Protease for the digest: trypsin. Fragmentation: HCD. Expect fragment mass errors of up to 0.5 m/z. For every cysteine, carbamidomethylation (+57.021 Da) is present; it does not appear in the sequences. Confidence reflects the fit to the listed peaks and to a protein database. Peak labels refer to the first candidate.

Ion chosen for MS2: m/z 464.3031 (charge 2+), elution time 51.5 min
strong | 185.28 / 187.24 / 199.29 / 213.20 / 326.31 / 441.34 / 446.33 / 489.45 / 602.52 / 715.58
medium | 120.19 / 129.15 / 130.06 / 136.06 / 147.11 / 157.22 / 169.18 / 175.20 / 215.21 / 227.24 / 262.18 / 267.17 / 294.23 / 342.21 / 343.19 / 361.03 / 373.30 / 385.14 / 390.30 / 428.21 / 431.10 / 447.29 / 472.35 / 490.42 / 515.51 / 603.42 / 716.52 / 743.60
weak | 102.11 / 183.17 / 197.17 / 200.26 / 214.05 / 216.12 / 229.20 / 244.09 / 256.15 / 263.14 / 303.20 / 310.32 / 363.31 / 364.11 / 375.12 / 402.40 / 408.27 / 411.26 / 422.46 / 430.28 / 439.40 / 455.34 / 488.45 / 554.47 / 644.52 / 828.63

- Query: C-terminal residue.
  Arginine, symbol R.

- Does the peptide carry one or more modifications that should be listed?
  No, nothing to report.

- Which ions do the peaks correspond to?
  175.20: y1 +R
303.20: y2 +Q
390.30: y3 +S
489.45: y4 +V
602.52: y5 +I
715.58: y6 +L
828.63: y7 +I
213.20: b2 +VI
326.31: b3 +L
439.40: b4 +I
157.22: y1-H2O
373.30: y3-NH3
472.35: y4-NH3
185.28: a2
490.42: y4 iso1
603.42: y5 iso1
716.52: y6 iso1

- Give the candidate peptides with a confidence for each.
  #1 VILIVSQR (high)